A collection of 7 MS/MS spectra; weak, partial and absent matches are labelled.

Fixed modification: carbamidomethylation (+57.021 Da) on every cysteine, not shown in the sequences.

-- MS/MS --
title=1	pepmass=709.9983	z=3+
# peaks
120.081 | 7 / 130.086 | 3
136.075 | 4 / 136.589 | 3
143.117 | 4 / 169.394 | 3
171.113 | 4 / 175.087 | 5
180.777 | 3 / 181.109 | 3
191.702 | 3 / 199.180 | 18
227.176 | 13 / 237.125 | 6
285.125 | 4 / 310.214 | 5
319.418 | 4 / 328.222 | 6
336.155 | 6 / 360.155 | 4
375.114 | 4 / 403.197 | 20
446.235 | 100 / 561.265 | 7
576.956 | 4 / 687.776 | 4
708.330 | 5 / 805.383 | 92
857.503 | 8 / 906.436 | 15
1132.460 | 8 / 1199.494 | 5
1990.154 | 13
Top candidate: LLTYAASDGDSQTPFDPSSR (good, 90%)
Calculated monoisotopic mass: 2126.9756 Da | Matched intensity: 78% | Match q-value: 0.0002 | Measured neutral mass: 2126.973 Da
Fragment ions:
- 120.081: F immonium
- 136.075: Y immonium
- 199.180: a2
- 227.176: b2
- 310.214: b3-18
- 328.222: b3
- 336.155: int. TYA
- 360.155: int. PFD
- 375.114: int. SDGD
- 403.197: y7^2
- 446.235: y4
- 561.265: y5
- 708.330: y6
- 805.383: y7
- 906.436: y8

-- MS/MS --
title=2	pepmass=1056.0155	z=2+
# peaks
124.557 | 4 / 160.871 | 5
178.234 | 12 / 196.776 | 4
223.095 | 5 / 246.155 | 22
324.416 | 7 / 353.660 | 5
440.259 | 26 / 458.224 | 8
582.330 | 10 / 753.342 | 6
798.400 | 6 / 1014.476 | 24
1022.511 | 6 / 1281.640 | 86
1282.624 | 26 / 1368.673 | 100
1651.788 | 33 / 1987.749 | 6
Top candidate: GSLDSPSVSPAVSESEAAPPAR (good, 90%)
Calculated monoisotopic mass: 2110.0178 Da | Matched intensity: 77% | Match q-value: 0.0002 | Protein match: Protein ELYS isoform X1 (LOC113497343, A0A7E5VWF4) | Species: Trichoplusia ni | Measured neutral mass: 2110.016 Da
Fragment ions:
- 246.155: y2
- 440.259: y4
- 582.330: y6
- 798.400: y8
- 1014.476: y10
- 1281.640: y13
- 1368.673: y14
- 1651.788: y17

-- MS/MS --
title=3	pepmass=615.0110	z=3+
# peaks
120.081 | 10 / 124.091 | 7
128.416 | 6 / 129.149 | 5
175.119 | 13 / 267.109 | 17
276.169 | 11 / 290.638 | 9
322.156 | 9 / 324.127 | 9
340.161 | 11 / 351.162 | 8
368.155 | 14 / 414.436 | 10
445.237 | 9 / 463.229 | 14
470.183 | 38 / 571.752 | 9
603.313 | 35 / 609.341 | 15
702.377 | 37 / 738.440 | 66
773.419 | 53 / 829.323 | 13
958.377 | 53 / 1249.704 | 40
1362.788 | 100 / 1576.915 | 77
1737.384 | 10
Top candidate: (ac)-SHTILLVQPGPRPETR (good, 90%)
Calculated monoisotopic mass: 1842.0112 Da | Matched intensity: 53% | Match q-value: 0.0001 | Measured neutral mass: 1842.011 Da
Fragment ions:
- 175.119: y1
- 267.109: b2
- 276.169: y2
- 340.161: a3
- 368.155: b3
- 463.229: b4-18
- 609.341: precursor-17^3
- 738.440: y13^2
- 1249.704: y11
- 1362.788: y12
- 1576.915: y14

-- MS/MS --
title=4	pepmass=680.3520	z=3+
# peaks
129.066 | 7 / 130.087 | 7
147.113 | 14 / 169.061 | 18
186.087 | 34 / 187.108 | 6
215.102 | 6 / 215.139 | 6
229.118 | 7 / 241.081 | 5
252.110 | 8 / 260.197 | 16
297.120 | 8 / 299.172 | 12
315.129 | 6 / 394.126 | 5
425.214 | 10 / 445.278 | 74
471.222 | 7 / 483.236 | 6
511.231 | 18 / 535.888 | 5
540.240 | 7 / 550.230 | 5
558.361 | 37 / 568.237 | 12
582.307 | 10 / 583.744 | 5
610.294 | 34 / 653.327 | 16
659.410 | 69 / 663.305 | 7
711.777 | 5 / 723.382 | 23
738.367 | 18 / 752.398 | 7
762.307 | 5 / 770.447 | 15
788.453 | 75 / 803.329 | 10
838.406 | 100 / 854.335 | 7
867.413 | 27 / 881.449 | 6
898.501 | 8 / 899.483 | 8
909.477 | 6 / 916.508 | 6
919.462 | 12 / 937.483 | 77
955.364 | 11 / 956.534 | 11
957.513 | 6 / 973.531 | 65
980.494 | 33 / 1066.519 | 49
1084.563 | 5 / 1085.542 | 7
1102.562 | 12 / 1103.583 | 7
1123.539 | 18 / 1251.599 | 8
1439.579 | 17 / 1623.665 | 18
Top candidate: GQSTHVLDVEGQETIGQIK (firm, 99%)
Calculated monoisotopic mass: 2038.0331 Da | Matched intensity: 74% | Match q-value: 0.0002 | Protein match: Ubiquitin-like protein FUBI (LOC113505380, A0A7E5WSQ1) | Species: Trichoplusia ni | Measured neutral mass: 2038.034 Da
Fragment ions:
- 130.087: y1-17
- 147.113: y1
- 169.061: b2-17
- 186.087: b2
- 187.108: int. DV-28
- 215.102: int. DV
- 215.139: int. TI
- 229.118: int. LD
- 260.197: y2
- 297.120: int. EGQ-18
- 299.172: int. IGQ
- 315.129: int. EGQ
- 425.214: int. STHV
- 445.278: y4
- 483.236: a5
- 511.231: b5
- 558.361: y5
- 610.294: b6
- 659.410: y6
- 723.382: b7
- 770.447: y7-18
- 788.453: y7
- 838.406: b8
- 898.501: y8-18
- 899.483: y8-17
- 909.477: a9
- 916.508: y8
- 919.462: b9-18
- 937.483: b9
- 973.531: y9
- 1066.519: b10
- 1084.563: y10-18
- 1085.542: y10-17
- 1123.539: b11
- 1251.599: b12

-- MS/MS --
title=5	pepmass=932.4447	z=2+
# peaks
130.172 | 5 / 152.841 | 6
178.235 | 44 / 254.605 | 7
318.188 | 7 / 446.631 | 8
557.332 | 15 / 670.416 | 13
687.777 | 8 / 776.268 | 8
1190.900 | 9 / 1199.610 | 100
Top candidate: SSSTSSQPSTEDLPEAIK (tentative, 60%)
Measured neutral mass: 1862.875 Da
Fragment ions:
- 557.332: y5
- 670.416: y6
- 1199.610: y11

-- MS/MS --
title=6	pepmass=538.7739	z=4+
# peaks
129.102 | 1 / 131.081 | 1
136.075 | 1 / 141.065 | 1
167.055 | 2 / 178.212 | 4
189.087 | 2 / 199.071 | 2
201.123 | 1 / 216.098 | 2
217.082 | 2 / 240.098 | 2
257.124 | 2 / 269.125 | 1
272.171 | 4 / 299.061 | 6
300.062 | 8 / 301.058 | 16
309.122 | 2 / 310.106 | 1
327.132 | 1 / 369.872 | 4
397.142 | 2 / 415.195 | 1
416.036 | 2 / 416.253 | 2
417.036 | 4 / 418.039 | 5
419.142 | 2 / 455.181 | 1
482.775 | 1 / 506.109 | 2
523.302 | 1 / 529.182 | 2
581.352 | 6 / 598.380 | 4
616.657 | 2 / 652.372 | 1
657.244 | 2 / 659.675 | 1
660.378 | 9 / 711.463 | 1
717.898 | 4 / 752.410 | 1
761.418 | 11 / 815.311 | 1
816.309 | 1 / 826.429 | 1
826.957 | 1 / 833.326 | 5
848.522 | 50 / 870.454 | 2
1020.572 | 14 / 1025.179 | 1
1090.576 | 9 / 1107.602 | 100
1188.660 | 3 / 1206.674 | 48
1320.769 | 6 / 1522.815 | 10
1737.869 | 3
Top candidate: ASQQSESDLVSGDHLGLRPR (firm, 99%)
Calculated monoisotopic mass: 2151.0669 Da | Matched intensity: 77% | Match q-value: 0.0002 | Protein match: Protein lin-54 homolog isoform X1 (LOC113507636, A0A7E5X0W9) | Species: Trichoplusia ni | Measured neutral mass: 2151.066 Da
Fragment ions:
- 131.081: a2
- 141.065: b2-18
- 189.087: int. SE-28
- 199.071: int. SE-18
- 216.098: int. SQ
- 217.082: int. SE
- 257.124: int. QQ
- 269.125: b3-18
- 272.171: y2
- 369.872: y10^3
- 415.195: b4
- 416.253: y7-17^2
- 419.142: int. SESD
- 581.352: y5-17
- 598.380: y5
- 660.378: y12^2
- 711.463: y6
- 717.898: y13^2
- 752.410: y14-18^2
- 761.418: y14^2
- 815.311: b8-18
- 816.309: b8-17
- 833.326: b8
- 848.522: y7
- 1020.572: y9
- 1090.576: y10-17
- 1107.602: y10
- 1188.660: y11-18
- 1206.674: y11
- 1737.869: y16

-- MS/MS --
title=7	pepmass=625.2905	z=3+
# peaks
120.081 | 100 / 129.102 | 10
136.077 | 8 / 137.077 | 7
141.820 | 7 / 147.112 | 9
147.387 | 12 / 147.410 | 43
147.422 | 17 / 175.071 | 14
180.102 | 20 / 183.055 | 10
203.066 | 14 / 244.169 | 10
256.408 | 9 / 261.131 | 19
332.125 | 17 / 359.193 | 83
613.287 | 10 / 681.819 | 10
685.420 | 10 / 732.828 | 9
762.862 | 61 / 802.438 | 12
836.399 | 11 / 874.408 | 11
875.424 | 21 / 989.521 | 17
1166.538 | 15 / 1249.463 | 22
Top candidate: DSFPNSSHNSEISLPDK (good, 90%)
Calculated monoisotopic mass: 1872.8490 Da | Matched intensity: 55% | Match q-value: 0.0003 | Protein match: DENN domain-containing protein 1A-like isoform X1 (LOC113501072, A0A7E5WB27) | Species: Trichoplusia ni | Measured neutral mass: 1872.850 Da
Fragment ions:
- 120.081: F immonium
- 129.102: y1-18
- 147.112: y1
- 175.071: a2
- 180.102: y3^2
- 203.066: b2
- 332.125: b3-18
- 359.193: y3
- 762.862: y14^2
- 836.399: y15^2

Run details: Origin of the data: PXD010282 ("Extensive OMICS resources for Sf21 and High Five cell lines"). The study covers Spodoptera frugiperda and Trichoplusia ni. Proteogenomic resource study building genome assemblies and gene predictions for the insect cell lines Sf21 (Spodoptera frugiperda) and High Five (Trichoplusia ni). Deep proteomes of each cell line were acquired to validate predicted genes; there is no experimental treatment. Proteins were subjected to digestion with trypsin. Processing: isotope clusters collapsed and converted to charge 1; other peaks left as measured.